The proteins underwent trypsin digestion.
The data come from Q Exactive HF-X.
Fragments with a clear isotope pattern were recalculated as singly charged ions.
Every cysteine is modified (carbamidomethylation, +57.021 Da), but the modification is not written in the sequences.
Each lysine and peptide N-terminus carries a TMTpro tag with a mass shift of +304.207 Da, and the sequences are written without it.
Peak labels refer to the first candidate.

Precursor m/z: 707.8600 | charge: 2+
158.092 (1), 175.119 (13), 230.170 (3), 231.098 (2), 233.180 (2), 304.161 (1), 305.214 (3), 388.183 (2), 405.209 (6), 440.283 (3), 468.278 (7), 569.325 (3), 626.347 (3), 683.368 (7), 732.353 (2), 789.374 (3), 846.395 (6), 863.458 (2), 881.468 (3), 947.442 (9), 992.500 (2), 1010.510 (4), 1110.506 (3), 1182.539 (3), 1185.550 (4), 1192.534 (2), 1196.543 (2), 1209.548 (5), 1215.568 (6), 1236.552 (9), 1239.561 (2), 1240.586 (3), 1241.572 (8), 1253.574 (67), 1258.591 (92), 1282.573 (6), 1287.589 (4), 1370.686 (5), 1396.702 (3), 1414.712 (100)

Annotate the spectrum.
175.12 (y1 +R), 304.16 (y2 +E), 405.21 (y3 +T), 732.35 (y6 +PTE), 789.37 (y7 +G), 846.40 (y8 +G), 947.44 (y9 +T), 468.28 (b1 +Y), 569.33 (b2 +T), 626.35 (b3 +G), 683.37 (b4 +G), 881.47 (b6 +PT), 1010.51 (b7 +E), 158.09 (y1-NH3), 388.18 (y3-NH3), 863.46 (b6-H2O), 992.50 (b7-H2O), 440.28 (a1), 1414.71 (parent), 305.21 (cleaved tag)

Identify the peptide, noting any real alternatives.
YTGGPTETER
Estimated probability: 0.99

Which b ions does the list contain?
b1, b2, b3, b4, b6 and b7.

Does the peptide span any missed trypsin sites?
No site was missed.